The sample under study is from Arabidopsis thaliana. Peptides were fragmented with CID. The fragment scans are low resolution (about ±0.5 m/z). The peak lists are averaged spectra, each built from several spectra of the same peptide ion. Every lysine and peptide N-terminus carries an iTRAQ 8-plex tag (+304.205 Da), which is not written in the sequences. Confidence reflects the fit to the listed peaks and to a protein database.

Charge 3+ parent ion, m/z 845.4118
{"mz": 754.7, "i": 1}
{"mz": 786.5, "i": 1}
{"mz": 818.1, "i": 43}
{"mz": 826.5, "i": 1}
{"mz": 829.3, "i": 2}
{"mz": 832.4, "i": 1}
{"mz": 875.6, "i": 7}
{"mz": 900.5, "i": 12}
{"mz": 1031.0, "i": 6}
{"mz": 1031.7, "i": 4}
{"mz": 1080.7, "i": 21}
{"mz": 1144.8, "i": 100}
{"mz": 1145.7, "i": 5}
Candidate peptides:
1. AQEEM(ox)AHLLYGADPDVVQPM: 90%
Calculated mass: 2533.2136 Da | Intensity explained: 92% | Protein match: GDSL esterase/lipase ESM1 (ESM1, Q9LJG3) | Position in protein: 332-351
Assignments: 818.1 (b12 2+) | 875.6 (b13 2+) | 900.5 (y8) | 1031.0 (b16 2+) | 1080.7 (b17 2+) | 1144.8 (b18 2+)